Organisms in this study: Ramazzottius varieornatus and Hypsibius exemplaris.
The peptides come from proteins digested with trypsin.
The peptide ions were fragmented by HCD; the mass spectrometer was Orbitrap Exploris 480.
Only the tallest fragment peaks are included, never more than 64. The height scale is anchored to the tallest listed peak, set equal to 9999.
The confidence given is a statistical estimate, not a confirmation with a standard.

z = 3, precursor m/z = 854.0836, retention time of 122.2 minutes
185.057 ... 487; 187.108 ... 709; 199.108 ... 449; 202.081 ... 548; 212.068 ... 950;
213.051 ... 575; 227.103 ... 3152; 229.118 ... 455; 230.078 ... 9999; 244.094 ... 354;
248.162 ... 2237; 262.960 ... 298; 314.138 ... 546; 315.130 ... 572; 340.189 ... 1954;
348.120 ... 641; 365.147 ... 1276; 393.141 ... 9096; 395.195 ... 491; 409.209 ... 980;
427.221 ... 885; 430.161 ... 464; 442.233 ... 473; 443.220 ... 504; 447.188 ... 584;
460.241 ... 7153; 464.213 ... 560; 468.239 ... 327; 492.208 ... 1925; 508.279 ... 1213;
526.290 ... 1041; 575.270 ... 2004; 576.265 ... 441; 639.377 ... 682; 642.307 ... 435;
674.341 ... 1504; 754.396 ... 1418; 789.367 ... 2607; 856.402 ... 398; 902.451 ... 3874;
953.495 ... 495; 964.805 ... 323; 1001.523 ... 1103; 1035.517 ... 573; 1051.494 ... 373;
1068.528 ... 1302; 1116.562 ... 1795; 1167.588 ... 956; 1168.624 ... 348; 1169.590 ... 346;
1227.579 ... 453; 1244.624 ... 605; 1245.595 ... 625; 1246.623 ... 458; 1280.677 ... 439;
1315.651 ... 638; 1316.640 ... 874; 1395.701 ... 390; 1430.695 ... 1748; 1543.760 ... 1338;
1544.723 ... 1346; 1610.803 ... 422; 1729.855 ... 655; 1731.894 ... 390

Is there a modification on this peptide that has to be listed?
No, nothing to report.

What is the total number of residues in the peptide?
Length: 23 residues.

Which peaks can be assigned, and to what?
ion	m/z
y2	248.162
y4	460.241
y5	575.270
y6	674.341
y7	789.367
y8	902.451
y9	1001.523
y10	1116.562
y11	1244.624
y12	1315.651
y14	1543.760
y16	1729.855
b2	230.078
b3	393.141
b4	492.208
b11	1245.595
b12	1316.640
y4-H2O	442.233
y4-NH3	443.220
b2-H2O	212.068
b2-NH3	213.051
b11-H2O	1227.579
a2	202.081
a3	365.147
a4	464.213
int SV	187.108
int PE-CO	199.108
int PE	227.103
int LD	229.118
int QD	244.094
int PDT	314.138
int DAQ	315.130
int PEI	340.189
int PEIS	427.221
int DAQD	430.161
int PEISV	526.290
int PEISVL	639.377

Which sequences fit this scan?
#1 DNYVPEISVLDAQDVIDVDPDTK (secure)

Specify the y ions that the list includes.
y2, y4, y5, y6, y7, y8, y9, y10, y11, y12, y14 and y16.

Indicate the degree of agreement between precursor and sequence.
The m/z calculates to 854.0815, so the error is +2.4 ppm.

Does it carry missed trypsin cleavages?
None were missed.